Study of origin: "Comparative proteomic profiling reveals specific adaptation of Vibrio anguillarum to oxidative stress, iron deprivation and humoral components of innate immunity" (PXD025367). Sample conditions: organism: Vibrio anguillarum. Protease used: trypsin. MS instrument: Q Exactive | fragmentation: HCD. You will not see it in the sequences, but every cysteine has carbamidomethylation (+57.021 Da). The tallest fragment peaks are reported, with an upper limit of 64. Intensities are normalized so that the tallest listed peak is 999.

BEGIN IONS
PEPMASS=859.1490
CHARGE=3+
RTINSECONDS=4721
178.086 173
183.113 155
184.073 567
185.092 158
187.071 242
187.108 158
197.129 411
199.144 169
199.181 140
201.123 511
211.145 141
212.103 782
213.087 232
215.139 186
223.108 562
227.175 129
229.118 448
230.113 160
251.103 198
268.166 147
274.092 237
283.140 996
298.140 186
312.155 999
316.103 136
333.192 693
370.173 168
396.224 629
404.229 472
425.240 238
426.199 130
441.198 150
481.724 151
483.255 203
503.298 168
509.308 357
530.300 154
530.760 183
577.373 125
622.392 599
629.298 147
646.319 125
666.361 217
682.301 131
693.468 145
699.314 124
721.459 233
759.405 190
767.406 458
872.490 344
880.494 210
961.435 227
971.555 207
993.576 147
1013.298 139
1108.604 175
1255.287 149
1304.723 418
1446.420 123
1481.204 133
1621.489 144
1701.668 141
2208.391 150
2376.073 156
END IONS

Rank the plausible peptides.
1. YSPNAILLVVSNPVDILTYVAWK - 0.99

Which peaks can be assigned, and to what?
a2 at 223.108 | b2 at 251.103 | internal PNA at 283.140 | internal PVD at 312.155 | y2 at 333.192 | internal SPNA at 370.173 | internal PNAI at 396.224 | y3 at 404.229 | internal PVDI at 425.240 | internal NPVD at 426.199 | y4 at 503.298 | internal PNAIL at 509.308 | internal PNAILL at 622.392 | b6-NH3 at 629.298 | b6 at 646.319 | y5 at 666.361 | b7 at 759.405 | y6 at 767.406 | b8 at 872.490 | y7 at 880.494 | b9 at 971.555 | y8 at 993.576 | y9 at 1108.604 | y11 at 1304.723

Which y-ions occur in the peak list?
y2, y3, y4, y5, y6, y7, y8, y9 and y11.